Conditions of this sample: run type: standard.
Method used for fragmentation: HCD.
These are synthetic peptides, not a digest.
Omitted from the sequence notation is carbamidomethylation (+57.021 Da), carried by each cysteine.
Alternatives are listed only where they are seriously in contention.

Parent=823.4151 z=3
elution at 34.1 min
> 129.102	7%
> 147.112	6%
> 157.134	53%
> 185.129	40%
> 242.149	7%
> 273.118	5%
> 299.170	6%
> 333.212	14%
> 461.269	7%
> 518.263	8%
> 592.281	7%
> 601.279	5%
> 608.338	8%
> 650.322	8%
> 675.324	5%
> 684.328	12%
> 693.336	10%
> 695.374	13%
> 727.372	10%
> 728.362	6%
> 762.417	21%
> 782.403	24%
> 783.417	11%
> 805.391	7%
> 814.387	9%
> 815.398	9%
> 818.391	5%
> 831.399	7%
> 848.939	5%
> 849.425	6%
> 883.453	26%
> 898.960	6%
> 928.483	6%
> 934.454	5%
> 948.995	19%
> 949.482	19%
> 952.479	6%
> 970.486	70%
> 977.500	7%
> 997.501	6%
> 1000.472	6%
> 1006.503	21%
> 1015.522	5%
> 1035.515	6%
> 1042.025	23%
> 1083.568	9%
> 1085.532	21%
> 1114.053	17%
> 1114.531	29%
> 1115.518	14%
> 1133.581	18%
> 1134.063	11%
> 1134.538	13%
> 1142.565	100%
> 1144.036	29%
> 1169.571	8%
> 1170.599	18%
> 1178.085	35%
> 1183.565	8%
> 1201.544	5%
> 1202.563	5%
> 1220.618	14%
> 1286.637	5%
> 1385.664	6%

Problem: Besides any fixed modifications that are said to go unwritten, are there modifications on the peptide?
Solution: No, nothing to report.

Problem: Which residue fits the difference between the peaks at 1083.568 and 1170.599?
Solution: Delta = 87.031; match: serine (S) (residue mass 87.032).

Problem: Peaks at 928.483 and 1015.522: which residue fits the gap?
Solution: That is a gap of 87.039, so it matches serine (S) (residue mass 87.032).

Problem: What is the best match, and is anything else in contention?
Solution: LAGGSADTVRSPADSLSTSSFQSVK (confidence 0.99)

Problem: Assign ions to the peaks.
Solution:
- 1142.565: y(23)^2+
- 970.486: y(9)
- 157.134: a(2)
- 185.129: b(2)
- 1178.085: y(24)^2+
- 883.453: y(8)
- 782.403: y(7)
- 1042.025: y(20)^2+
- 1006.503: y(19)^2+
- 1085.532: y(21)^2+
- 948.995: y(18)^2+
- 1170.599: y(11)
- 1114.053: y(22)^2+
- 333.212: y(3)
- 695.374: y(6)
- 684.328: b(15)-H2O^2+
- 1134.063: y(23)-NH3^2+
- 693.336: b(15)^2+
- 727.372: y(14)^2+
- 1083.568: y(10)
- 1169.571: y(24)-NH3^2+
- 608.338: y(5)
- 129.102: y(1)-H2O
- 242.149: b(3)
- 461.269: y(4)
- 997.501: b(11)-H2O
- 299.170: b(4)
- 147.112: y(1)
- 928.483: b(10)
- 1385.664: b(15)
- 952.479: y(9)-H2O
- 848.939: y(16)^2+
- 1015.522: b(11)
- 273.118: int AGGS

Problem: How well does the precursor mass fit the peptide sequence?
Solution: Calculation gives m/z 823.4136, hence an error of +1.8 ppm.